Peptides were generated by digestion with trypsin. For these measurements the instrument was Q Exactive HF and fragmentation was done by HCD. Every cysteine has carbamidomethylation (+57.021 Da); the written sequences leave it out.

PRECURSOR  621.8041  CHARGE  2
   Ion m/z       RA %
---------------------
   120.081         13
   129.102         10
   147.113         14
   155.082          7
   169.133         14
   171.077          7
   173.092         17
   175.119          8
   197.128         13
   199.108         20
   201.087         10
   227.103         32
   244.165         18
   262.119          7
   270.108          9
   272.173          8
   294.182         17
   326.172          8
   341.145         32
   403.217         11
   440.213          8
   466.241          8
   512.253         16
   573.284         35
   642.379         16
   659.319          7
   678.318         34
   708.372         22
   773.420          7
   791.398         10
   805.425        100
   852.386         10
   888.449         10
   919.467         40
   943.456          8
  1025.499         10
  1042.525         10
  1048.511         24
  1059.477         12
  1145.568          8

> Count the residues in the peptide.
It contains 12 residues.

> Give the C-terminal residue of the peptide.
That is lysine (K).

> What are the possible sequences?
AEGPDMAVDLPK - very high, 99%

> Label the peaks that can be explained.
147.113 → y(1)
244.165 → y(2)
642.379 → y(6)
773.420 → y(7)
888.449 → y(8)
1042.525 → y(10)
201.087 → b(2)
129.102 → y(1)-H2O
1025.499 → y(10)-NH3
173.092 → a(2)

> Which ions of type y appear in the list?
y1, y2, y6, y7, y8 and y10.

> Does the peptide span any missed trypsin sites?
No site was missed.

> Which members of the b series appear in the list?
b2.